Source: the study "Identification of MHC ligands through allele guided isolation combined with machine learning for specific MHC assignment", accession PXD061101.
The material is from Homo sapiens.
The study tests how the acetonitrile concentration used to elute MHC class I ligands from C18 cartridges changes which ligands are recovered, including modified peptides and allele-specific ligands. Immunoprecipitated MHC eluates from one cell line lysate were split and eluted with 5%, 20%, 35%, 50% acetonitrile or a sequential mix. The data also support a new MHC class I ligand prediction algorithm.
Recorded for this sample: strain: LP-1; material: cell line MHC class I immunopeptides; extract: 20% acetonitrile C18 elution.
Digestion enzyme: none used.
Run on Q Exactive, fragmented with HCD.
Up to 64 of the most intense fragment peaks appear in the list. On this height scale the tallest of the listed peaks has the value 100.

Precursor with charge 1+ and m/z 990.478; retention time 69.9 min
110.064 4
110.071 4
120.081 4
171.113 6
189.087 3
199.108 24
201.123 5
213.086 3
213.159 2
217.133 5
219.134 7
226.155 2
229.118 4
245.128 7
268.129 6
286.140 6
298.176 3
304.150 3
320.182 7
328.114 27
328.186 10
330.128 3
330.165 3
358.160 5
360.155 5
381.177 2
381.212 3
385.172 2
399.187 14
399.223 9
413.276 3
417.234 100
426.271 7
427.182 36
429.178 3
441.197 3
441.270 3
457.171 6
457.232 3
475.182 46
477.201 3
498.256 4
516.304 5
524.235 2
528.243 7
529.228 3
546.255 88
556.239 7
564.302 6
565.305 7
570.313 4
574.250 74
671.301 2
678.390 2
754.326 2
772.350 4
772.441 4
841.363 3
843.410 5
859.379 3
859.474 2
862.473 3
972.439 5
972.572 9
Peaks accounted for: 219.134 [y2], 320.182 [y3], 417.234 [y4], 516.304 [y5], 843.410 [y8], 245.128 [b2], 360.155 [b3], 475.182 [b4], 574.250 [b5], 671.301 [b6], 772.350 [b7], 859.379 [b8], 201.123 [y2-H2O], 399.223 [y4-H2O], 457.171 [b4-H2O], 556.239 [b5-H2O], 217.133 [a2], 546.255 [a5], 171.113 [int. PT-CO], 189.087 [int. TS], 199.108 [int. PT], 213.086 [int. PD], 268.129 [int. PTS-H2O], 286.140 [int. PTS], 298.176 [int. VPT], 328.114 [int. PDD], 330.128 [int. DDV], 427.182 [int. PDDV], 524.235 [int. PDDVP], 120.081 [imm(F)]
Top hit: FPDDVPTSL (prob. 99%)
Mods: none
Monoisotopic mass: 989.4706 Da
Species: Homo sapiens
Observed mass: 989.471 Da